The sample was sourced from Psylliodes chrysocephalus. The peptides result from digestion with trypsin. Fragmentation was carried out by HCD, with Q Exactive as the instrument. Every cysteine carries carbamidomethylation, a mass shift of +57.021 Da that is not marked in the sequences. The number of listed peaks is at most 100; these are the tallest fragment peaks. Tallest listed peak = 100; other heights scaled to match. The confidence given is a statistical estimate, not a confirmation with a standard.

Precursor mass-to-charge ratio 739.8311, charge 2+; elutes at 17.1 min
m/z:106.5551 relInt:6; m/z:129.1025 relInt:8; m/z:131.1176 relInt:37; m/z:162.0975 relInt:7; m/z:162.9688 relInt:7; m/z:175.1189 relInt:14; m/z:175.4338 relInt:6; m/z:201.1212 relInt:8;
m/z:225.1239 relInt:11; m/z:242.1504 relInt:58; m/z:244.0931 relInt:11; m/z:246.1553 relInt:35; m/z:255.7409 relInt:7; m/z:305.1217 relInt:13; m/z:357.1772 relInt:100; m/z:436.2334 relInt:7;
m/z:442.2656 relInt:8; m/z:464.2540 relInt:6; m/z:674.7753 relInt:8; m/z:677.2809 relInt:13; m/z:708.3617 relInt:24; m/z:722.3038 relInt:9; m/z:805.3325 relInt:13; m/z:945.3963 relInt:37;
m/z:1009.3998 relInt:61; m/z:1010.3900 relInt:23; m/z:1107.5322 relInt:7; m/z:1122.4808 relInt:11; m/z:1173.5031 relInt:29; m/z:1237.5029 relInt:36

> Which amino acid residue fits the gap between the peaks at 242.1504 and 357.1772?
Spacing 115.0268 -> aspartate (D), residue mass 115.0269.

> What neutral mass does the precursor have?
1477.648 Da; that is (m/z − 1.00728) times 2.

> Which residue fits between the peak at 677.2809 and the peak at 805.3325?
Observed difference: 128.0516. Matching residue: glutamine (Q). Residue mass: 128.0586.

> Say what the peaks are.
175.1189: y1+; 225.1239: b2-NH3+; 242.1504: b2+; 244.0931: int. QD; 246.1553: y2+; 357.1772: b3+; 674.7753: y12-NH3++; 677.2809: y6+; 805.3325: y7+; 945.3963: y9-CH4SO+; 1009.3998: y9+; 1122.4808: y10+; 1173.5031: y11-CH4SO+; 1237.5029: y11+

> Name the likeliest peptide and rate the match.
* LQDIGM(+15.99)QNSDDAR (confidence 99%)